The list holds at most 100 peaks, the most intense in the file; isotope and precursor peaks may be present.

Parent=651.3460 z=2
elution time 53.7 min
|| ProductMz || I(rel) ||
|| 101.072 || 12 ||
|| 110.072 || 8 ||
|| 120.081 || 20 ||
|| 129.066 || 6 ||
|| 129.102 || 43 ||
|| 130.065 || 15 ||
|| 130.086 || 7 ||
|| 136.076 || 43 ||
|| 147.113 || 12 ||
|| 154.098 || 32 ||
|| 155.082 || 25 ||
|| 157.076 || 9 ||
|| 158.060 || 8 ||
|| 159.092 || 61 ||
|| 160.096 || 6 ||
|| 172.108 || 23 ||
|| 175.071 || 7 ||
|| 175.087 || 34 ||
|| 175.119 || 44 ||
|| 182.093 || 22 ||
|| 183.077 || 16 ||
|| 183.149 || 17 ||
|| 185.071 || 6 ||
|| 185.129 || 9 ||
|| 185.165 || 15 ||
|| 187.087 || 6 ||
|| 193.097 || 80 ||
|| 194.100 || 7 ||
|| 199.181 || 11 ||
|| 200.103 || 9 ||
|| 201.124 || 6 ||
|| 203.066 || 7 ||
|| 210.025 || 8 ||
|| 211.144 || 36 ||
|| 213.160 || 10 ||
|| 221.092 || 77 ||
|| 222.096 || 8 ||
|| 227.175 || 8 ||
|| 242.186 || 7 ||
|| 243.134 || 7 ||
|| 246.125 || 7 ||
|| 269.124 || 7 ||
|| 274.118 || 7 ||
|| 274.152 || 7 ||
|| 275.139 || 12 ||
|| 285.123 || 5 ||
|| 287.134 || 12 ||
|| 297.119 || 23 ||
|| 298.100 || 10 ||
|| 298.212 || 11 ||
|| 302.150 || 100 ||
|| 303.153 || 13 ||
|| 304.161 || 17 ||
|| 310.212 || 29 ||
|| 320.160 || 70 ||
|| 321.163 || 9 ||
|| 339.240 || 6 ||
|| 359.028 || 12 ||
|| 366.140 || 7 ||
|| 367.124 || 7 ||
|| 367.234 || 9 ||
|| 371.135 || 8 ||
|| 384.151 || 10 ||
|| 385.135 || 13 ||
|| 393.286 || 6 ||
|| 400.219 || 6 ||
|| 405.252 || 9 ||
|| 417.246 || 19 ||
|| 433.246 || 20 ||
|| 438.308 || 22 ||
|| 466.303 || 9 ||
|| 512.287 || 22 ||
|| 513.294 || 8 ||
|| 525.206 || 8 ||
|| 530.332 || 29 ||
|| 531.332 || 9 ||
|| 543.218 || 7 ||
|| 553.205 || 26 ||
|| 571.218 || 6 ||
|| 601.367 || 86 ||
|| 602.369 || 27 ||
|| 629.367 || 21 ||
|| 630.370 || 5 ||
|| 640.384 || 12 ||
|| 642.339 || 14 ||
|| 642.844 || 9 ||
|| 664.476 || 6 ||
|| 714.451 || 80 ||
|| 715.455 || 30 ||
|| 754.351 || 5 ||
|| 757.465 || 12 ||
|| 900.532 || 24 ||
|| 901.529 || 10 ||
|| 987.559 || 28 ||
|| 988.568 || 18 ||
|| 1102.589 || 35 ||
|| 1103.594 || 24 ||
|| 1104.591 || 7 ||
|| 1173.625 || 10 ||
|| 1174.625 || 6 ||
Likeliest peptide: QADSWLALIER
Chance of being right: 0.99
Alternative assignments: none close
Mods: none
Chemical formula: C58H92N16O18
Monoisotopic mass: 1300.6776 Da
Mass error: -0.1 ppm
Source protein: RING finger protein 148 (RNF148, Q8N7C7)
Interpreted peaks:
| m/z | ion |
|---|---|
| 101.072 | a1+ |
| 159.092 | immonium W |
| 160.096 | immonium W isotope |
| 172.108 | a2+ |
| 175.119 | y1+ |
| 182.093 | b2-H2O+ |
| 183.077 | b2-NH3+ |
| 200.103 | b2+ |
| 287.134 | a3+ |
| 297.119 | b3-H2O+ |
| 298.100 | b3-NH3+ |
| 298.212 | int. LAL |
| 304.161 | y2+ |
| 384.151 | b4-H2O+ |
| 385.135 | b4-NH3+ |
| 400.219 | y3-NH3+ |
| 417.246 | y3+ |
| 530.332 | y4+ |
| 531.332 | y4+ isotope |
| 571.218 | b5-NH3+ |
| 601.367 | y5+ |
| 602.369 | y5+ isotope |
| 642.339 | prec-H2O++ |
| 642.844 | prec-H2O++ isotope |
| 714.451 | y6+ |
| 715.455 | y6+ isotope |
| 754.351 | b7-H2O+ |
| 900.532 | y7+ |
| 901.529 | y7+ isotope |
| 987.559 | y8+ |
| 988.568 | y8+ isotope |
| 1102.589 | y9+ |
| 1103.594 | y9+ isotope |
| 1104.591 | y9+ 2nd isotope |
| 1173.625 | y10+ |
| 1174.625 | y10+ isotope |

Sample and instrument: Sample from Homo sapiens. Sample details: material: ejaculated spermatozoa. For digestion, trypsin was used. MS2 fragmentation method: HCD.